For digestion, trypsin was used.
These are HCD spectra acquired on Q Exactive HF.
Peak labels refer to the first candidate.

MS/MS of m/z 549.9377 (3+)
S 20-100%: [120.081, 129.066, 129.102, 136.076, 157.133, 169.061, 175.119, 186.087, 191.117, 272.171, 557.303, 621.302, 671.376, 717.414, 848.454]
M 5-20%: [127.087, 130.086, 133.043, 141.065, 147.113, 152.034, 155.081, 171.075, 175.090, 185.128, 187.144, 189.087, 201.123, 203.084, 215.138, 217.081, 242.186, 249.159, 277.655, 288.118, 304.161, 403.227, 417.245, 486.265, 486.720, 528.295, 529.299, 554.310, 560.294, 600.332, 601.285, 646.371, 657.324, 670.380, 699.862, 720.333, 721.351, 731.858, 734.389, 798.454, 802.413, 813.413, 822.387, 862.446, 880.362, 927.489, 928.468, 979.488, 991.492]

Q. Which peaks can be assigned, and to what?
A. 175.119 [y1], 169.061 [b2-NH3], 621.302 [y5], 557.303 [y5-CH4SO], 186.087 [b2], 927.489 [y8-CH4SO], 991.492 [y8], 403.227 [y3], 486.265 [y4-CH4SO], 862.446 [y7], 734.389 [y6], 304.161 [y2], 731.858 [y12++], 560.294 [y9++], 699.862 [y12-CH4SO++], 657.324 [b6], 528.295 [y9-CH4SO++]

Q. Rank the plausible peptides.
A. {"GQDDLKEQLAM(ox)VER": "confident"}
Another precursor seems to contribute: KAITDAAMMAEELKK (3+, m/z 550.62): 147.113 [y1], 529.299 [b5], 600.332 [b6], 717.414 [y6], 802.413 [b8], 848.454 [y7], 979.488 [y8]